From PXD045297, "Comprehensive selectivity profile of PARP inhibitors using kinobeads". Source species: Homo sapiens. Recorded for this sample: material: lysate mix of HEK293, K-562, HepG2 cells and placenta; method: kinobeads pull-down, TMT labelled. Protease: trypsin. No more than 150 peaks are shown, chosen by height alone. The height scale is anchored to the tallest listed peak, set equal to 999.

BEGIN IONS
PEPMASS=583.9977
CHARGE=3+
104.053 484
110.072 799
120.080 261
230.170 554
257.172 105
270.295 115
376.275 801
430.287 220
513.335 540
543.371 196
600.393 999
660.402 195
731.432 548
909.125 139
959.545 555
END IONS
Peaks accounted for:
- 600.393: b4
- 376.275: y1
- 110.072: imm. H
- 959.545: b7
- 230.170: cleaved tag
- 731.432: b5
- 513.335: y2
- 104.053: imm. M
- 120.080: imm. F
- 430.287: b2
- 543.371: b3
- 660.402: y3
- 257.172: y2++
Top candidate: [+229.1629]-SIIGMIDMFHK[+229.1629]
Confidence in the match: confident
Theoretical neutral mass: 1748.9723 Da | Precursor error: -0.6 ppm | Cleavages seen: 8 of 10 | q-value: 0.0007